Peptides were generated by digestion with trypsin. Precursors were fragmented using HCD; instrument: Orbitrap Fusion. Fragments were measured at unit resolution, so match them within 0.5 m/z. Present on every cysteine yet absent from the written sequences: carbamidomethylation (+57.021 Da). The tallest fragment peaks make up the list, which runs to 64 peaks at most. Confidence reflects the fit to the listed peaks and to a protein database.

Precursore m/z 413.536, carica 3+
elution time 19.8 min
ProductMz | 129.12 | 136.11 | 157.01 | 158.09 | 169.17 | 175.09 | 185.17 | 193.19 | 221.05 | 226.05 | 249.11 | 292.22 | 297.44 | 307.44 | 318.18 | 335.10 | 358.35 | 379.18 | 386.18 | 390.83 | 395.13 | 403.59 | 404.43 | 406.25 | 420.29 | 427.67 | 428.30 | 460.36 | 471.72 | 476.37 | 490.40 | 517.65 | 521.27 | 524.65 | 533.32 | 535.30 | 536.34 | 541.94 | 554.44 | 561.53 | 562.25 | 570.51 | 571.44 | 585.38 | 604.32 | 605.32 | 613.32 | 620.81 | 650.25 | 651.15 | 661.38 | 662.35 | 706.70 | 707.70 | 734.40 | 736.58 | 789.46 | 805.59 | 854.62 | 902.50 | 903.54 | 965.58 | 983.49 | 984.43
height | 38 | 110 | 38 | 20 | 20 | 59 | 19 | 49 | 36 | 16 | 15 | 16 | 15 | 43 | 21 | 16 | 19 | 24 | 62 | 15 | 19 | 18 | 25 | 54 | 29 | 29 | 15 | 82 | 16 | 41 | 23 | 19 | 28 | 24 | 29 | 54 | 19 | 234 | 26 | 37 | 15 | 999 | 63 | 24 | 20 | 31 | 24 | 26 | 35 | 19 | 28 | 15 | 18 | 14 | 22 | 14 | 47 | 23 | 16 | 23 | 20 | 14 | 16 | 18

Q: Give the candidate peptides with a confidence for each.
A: VGYIRDEACR - near certain

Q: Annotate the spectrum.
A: 175.09 is y(1) | 406.25 is y(3) | 535.30 is y(4) | 650.25 is y(5) | 460.36 is y(7)++ | 541.94 is y(8)++ | 570.51 is y(9)++ | 318.18 is y(2)-NH3 | 129.12 is a(2) | 136.11 is imm. Y | 536.34 is y(4) iso1 | 651.15 is y(5) iso1

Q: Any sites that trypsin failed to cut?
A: Yes: after R5 (1 in all).

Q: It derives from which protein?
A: Ubiquinone biosynthesis O-methyltransferase (ubiG, A0AAX3WH68), residues 42 to 51.

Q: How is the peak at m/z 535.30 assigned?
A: The peak at m/z 535.30 belongs to y(4), i.e. the last 4 residues (EACR), charge 1+.